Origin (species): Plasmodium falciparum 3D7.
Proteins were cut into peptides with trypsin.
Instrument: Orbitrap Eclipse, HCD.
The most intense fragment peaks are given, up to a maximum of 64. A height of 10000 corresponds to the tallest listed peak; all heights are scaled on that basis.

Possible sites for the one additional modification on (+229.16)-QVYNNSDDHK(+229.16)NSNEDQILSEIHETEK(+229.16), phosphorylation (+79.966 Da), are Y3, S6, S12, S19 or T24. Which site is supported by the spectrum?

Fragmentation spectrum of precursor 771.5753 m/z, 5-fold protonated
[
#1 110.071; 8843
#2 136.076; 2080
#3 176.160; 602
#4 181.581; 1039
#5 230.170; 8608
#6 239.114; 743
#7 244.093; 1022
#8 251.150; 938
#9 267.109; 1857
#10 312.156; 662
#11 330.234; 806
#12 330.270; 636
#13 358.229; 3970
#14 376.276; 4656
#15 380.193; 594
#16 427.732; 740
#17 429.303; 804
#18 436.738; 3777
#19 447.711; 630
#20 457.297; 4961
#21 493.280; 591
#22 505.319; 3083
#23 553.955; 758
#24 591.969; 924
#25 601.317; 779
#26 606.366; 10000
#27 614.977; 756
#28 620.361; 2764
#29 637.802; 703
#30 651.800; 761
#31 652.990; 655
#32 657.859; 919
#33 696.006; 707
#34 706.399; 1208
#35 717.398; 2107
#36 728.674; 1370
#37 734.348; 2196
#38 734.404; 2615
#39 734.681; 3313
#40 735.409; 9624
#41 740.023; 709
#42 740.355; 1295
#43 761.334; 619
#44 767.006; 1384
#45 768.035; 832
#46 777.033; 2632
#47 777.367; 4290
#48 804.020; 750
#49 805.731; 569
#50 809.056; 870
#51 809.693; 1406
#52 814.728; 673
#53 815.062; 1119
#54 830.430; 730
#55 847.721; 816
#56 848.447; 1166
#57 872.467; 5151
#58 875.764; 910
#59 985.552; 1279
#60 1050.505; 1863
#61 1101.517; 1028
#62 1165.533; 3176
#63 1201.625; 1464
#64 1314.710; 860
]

Supporting ion data: b(11)^3 at 591.969, b(7) at 1050.505 and b(8) at 1165.533. Fit: S12, not S6. Judged by b(15)^3 at 767.006, b(16)^3 at 809.693 and y(8) at 1201.625, the fit is to S12 and not to S19. Modification at S12 explains b(3) at 620.361, b(4) at 734.404 and b(8) at 1165.533; modification at Y3 does not. (+229.16)-QVYNNSDDHK(+229.16)NS(+79.97)NEDQILSEIHETEK(+229.16), with S12 as the site.

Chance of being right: 99%
Fragment annotation: 376.28 [y(1)] | 505.32 [y(2)] | 606.37 [y(3)] | 735.41 [y(4)] | 872.47 [y(5)] | 436.74 [y(5)^2] | 985.55 [y(6)] | 493.28 [y(6)^2] | 1201.63 [y(8)] | 601.32 [y(8)^2] | 1314.71 [y(9)] | 657.86 [y(9)^2] | 358.23 [b(1)] | 457.30 [b(2)] | 620.36 [b(3)] | 734.40 [b(4)] | 848.45 [b(5)] | 1050.51 [b(7)] | 1165.53 [b(8)] | 651.80 [b(9)^2] | 830.43 [b(10)^2] | 553.96 [b(10)^3] | 591.97 [b(11)^3] | 767.01 [b(15)^3] | 809.69 [b(16)^3] | 717.40 [y(4)-H2O] | 427.73 [y(5)-H2O^2] | 330.23 [a(1)] | 429.30 [a(2)] | 239.11 [internal-HE-CO] | 244.09 [internal-NE] | 251.15 [internal-IH] | 267.11 [internal-HE] | 380.19 [internal-EIH] | 110.07 [imm H] | 136.08 [imm Y] | 230.17 [whole tag]